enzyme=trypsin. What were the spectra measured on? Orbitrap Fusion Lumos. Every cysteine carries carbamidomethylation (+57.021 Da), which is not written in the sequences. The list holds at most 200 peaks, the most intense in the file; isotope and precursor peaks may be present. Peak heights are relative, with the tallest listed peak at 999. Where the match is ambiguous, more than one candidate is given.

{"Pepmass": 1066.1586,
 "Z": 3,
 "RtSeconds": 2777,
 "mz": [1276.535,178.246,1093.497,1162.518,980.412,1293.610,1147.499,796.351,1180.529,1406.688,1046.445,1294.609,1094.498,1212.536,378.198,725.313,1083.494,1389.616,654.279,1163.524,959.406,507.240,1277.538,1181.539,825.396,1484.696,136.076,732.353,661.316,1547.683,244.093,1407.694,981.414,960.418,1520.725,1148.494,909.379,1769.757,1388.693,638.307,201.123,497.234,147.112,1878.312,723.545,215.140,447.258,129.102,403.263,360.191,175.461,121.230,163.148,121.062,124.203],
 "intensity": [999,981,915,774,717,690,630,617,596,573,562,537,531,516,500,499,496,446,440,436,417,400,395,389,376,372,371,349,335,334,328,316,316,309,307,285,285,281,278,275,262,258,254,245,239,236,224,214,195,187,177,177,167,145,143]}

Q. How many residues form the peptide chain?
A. Residues: 30.

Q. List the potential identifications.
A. KGSSPECYAISLLNEGTIETSYAAM[+15.9949]EGSSK
Assignment confidence: high, 99%

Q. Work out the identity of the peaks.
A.
1276.535 y12
1093.497 b10
1162.518 b11-18
980.412 b9
1293.610 b12
1147.499 y11
796.351 y8
1180.529 b11
1406.688 b13
1046.445 y10
1294.609 b12 isotope
1094.498 b10 isotope
1212.536 y12-64
378.198 y4
725.313 y7
1083.494 y11-64
1389.616 y13
654.279 y6
1163.524 b11-18 isotope
959.406 y9
507.240 y5
1277.538 y12 isotope
1181.539 b11 isotope
825.396 b15^2+
136.076 Imm-Y
732.353 y8-64
661.316 y7-64
1547.683 y15
244.093 internal-NE
1407.694 b13 isotope
981.414 b9 isotope
1520.725 b14
1148.494 y11 isotope
909.379 b8
1388.693 b13-18
638.307 b12-18^2+
201.123 internal-IS
147.112 y1
215.140 internal-TI
129.102 y1-18
360.191 b4

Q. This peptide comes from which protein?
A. CARDB domain-containing protein (PIOMA14_I_1237, A0A0S3UJS1), residues 176 to 205; number of other genes with the same peptide: 2.

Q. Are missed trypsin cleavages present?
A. 1, C-terminal to K1.

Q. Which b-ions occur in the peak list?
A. b4, b8, b9, b10, b11, b12, b13, b14 and b15.